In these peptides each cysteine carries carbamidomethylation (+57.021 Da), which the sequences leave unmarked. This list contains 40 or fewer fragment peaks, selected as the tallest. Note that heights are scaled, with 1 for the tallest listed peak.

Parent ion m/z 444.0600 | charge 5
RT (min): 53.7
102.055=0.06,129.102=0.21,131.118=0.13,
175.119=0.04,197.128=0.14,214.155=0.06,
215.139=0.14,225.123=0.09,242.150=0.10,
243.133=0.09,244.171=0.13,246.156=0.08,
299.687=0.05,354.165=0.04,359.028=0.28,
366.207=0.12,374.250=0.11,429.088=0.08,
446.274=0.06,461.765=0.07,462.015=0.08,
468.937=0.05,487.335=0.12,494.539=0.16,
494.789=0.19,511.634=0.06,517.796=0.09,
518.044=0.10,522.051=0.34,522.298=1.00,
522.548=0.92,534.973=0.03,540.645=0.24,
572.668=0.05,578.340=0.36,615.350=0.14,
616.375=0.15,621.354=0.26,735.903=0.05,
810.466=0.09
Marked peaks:
y1: 175.119
y2: 246.156
y3: 374.250
y4: 487.335
y4²⁺: 244.171
y5: 616.375
y7²⁺: 446.274
y11³⁺: 468.937
y12³⁺: 511.634
y13²⁺: 810.466
y13³⁺: 540.645
y14³⁺: 578.340
y15³⁺: 621.354
b2: 242.150
y5-H2O²⁺: 299.687
b2-NH3: 225.123
a2: 214.155
Imm-E: 102.055
Top candidate: LQLELSKVREEFKELKAR
Estimated probability: 0.99
Other contenders: none found
Modifications: none
Elemental formula: C99H170N28O29
Error: -2.4 ppm
Protein match: Prelamin-A/C (LMNA, P02545)
Position in protein: 102-119
Stretches of unproven order: L1-Q2, V8-E11, F12-K13

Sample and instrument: The sample was obtained from Homo sapiens. Sample conditions: run type: fraction series; material: ureter tissue; clinical group: healthy; extract: whole tissue protein extract, OFFGel isoelectric focusing prefractionation, tryptic digest; method: Q Exactive, 120 min reversed-phase gradient, DDA; fraction: OFFGel fraction 7. Digested with trypsin. Note that fragmentation was by HCD.